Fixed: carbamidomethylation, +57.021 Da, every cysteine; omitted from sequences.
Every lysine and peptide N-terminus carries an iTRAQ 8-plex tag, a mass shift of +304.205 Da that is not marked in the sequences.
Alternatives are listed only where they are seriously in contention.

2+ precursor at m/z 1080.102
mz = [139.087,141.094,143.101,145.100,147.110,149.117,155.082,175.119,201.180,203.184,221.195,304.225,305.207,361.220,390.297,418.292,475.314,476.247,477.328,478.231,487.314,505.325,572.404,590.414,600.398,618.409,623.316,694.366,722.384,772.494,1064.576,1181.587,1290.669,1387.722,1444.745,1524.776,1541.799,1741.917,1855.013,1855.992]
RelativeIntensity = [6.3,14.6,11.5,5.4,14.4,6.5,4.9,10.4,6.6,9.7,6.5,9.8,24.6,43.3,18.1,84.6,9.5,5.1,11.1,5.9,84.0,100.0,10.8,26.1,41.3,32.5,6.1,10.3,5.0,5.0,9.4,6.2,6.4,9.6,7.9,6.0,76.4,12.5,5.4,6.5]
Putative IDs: {"ISIPGPPETLQVFDVSR": "99%"}
Formula: C91[13C]7H159N24[15N]O29
Intensity explained: 65%
Peaks accounted for:
  175.12 y1
  361.22 y3
  476.25 y4
  623.32 y5
  722.38 y6
  1064.58 y9
  1290.67 y11
  1387.72 y12
  694.37 y12++
  1444.75 y13
  1541.80 y14
  1741.92 y16
  505.33 b2
  618.41 b3
  772.49 b5
  1524.78 y14-NH3
  487.31 b2-H2O
  600.40 b3-H2O
  590.41 a3
  155.08 int PG
  478.23 int PGPPE

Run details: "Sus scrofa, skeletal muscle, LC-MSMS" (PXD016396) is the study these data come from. The biological source of the sample is Sus scrofa domesticus. The sample: run type: fraction series; strain: Duroc x Landrace x Large White crossbred; material: longissimus dorsi skeletal muscle; multiplexed diets: control (1.31% lysine), lysine deficiency (0.83% lysine), lysine rescue, pooled reference; fraction: 8. Proteins were digested with trypsin. MS2 spectra: HCD, acquired on Orbitrap Fusion.